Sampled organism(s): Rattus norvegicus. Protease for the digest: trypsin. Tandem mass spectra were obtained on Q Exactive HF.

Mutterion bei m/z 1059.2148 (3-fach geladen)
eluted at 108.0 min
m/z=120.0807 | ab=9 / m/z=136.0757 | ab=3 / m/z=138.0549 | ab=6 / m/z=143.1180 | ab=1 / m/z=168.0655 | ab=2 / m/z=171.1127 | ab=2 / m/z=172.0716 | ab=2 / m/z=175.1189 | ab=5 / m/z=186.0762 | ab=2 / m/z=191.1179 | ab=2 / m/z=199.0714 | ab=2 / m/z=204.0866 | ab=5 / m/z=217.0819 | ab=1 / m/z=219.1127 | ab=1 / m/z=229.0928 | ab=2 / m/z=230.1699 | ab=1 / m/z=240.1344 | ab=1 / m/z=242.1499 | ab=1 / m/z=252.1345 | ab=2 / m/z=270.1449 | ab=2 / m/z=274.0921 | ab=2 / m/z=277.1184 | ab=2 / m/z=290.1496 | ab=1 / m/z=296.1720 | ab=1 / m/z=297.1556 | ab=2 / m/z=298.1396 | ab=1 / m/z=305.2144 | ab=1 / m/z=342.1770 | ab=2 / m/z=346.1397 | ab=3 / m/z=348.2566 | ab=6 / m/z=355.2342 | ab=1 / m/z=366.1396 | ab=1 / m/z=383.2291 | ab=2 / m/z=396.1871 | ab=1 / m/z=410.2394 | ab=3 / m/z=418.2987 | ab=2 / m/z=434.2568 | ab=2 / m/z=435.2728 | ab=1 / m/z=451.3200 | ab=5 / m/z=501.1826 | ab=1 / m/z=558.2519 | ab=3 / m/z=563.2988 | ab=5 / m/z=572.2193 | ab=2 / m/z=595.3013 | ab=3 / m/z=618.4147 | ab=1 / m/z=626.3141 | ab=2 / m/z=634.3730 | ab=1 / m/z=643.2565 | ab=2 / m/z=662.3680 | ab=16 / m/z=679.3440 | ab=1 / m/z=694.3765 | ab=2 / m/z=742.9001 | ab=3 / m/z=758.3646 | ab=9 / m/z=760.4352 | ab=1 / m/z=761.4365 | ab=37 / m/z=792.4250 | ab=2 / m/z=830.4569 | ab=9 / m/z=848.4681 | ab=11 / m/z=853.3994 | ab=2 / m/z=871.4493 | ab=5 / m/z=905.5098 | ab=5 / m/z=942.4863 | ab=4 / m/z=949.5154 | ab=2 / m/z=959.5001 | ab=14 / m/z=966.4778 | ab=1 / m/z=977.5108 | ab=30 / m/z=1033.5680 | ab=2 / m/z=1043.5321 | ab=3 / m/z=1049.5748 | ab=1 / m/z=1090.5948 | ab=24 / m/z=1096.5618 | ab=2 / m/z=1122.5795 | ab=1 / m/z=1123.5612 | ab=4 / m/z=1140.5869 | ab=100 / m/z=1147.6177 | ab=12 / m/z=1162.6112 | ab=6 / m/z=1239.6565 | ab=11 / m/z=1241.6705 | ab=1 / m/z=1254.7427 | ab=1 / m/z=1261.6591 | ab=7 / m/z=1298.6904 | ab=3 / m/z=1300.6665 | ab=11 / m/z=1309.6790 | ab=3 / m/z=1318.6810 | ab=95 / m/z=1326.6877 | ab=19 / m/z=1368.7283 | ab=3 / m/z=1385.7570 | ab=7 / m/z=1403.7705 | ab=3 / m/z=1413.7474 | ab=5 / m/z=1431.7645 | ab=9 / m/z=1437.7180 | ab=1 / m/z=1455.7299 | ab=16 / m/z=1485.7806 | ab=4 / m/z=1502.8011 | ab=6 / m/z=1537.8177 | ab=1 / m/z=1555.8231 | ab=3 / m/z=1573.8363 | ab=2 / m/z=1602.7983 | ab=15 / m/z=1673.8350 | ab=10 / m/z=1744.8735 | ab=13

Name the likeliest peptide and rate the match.
[+304.2071]-EEVVSELGNGIAAFESVPTAIYC[+57.0215]FLR [99%]

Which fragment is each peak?
ion	m/z
y1	175.1189
y3	435.2728
y4	595.3013
y5	758.3646
y6	871.4493
y7	942.4863
y8	1043.5321
y9	1140.5869
y10	1239.6565
y11	1326.6877
y12	1455.7299
y13	1602.7983
y14	1673.8350
y15	1744.8735
b1	434.2568
b2	563.2988
b3	662.3680
b4	761.4365
b5	848.4681
b6	977.5108
b7	1090.5948
b8	1147.6177
b9	1261.6591
b10	1318.6810
b11	1431.7645
b12	1502.8011
b13	1573.8363
y9-H2O	1122.5795
y9-NH3	1123.5612
y12-H2O	1437.7180
b5-H2O	830.4569
b6-H2O	959.5001
b10-H2O	1300.6665
b11-H2O	1413.7474
b12-NH3	1485.7806
b13-H2O	1555.8231
a3	634.3730
a6	949.5154
a11	1403.7705
LG-CO internal	143.1180
LG internal	171.1127
GN internal	172.0716
AF-CO internal	191.1179
SE-H2O internal	199.0714
SE internal	217.0819
AF internal	219.1127
GNG internal	229.0928
GIA internal	242.1499
PTA-H2O internal	252.1345
PTA internal	270.1449
FE internal	277.1184
AAF internal	290.1496
LGNG internal	342.1770
PTAI internal	383.2291
imm(F)	120.0807
imm(Y)	136.0757
cleaved tag	305.2144

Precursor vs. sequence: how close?
The m/z should be 1059.2150 in theory, so the error is -0.2 ppm.

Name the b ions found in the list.
b1, b2, b3, b4, b5, b6, b7, b8, b9, b10, b11, b12 and b13.

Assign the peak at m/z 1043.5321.
The peak at m/z 1043.5321 comes from y8, that is, the last 8 residues (TAIYCFLR), charge 1+.

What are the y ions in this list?
y1, y3, y4, y5, y6, y7, y8, y9, y10, y11, y12, y13, y14 and y15.